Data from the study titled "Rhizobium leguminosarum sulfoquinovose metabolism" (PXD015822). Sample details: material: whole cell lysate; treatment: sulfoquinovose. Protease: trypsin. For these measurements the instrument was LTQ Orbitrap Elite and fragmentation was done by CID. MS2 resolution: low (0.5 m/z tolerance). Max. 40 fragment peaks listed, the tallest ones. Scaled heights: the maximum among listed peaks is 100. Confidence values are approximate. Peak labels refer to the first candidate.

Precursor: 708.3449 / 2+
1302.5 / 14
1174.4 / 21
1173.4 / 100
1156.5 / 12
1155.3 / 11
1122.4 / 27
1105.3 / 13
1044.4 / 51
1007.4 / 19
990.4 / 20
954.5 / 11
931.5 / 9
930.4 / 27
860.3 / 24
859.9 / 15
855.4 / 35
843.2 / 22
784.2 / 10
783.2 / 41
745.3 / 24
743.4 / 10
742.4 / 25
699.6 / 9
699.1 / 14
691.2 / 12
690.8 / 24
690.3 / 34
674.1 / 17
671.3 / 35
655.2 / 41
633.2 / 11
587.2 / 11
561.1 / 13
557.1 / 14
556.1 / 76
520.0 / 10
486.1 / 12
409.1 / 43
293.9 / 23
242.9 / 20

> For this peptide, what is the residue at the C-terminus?
Lysine [K].

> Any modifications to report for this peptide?
No, none to report.

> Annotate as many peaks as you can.
242.9: b2; 293.9: y2; 409.1: y3; 486.1: b4; 556.1: y4; 557.1: y4 isotope; 587.2: y9++; 633.2: b5; 655.2: y5; 699.1: precursor-H2O++; 783.2: y6; 784.2: y6 isotope; 843.2: b7-NH3; 860.3: b7; 930.4: y7; 931.5: y7 isotope; 990.4: b8-NH3; 1007.4: b8; 1044.4: y8; 1105.3: b9-NH3; 1122.4: b9; 1155.3: y9-H2O; 1156.5: y9-NH3; 1173.4: y9; 1174.4: y9 isotope; 1302.5: y10

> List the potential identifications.
IEENFQVFDFK - 99%